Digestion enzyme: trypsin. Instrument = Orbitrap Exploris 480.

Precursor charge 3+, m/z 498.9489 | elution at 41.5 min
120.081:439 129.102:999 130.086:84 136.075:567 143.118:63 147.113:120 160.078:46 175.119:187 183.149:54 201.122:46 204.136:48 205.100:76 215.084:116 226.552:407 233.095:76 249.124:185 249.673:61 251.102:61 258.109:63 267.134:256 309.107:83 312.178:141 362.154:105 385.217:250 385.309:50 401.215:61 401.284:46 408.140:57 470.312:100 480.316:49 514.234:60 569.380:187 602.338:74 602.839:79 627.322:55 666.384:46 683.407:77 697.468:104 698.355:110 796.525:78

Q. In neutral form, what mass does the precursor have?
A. A neutral mass of 1493.825 Da follows from (m/z − 1.00728) × 3.

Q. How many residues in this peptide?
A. 12 residues long.

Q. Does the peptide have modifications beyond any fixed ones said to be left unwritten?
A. No reportable modification.

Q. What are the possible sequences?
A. YKDYEVKAPLLR - 0.99

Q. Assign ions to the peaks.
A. 136.075 imm Y; 175.119 y(1); 249.673 y(4)²⁺; 401.284 y(3); 408.140 internal DYE; 569.380 y(5); 602.338 y(10)²⁺; 602.839 y(10)²⁺ iso1; 666.384 y(11)²⁺; 697.468 y(6); 796.525 y(7)

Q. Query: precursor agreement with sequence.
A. By calculation the m/z is 498.9487, which means an error of +0.4 ppm.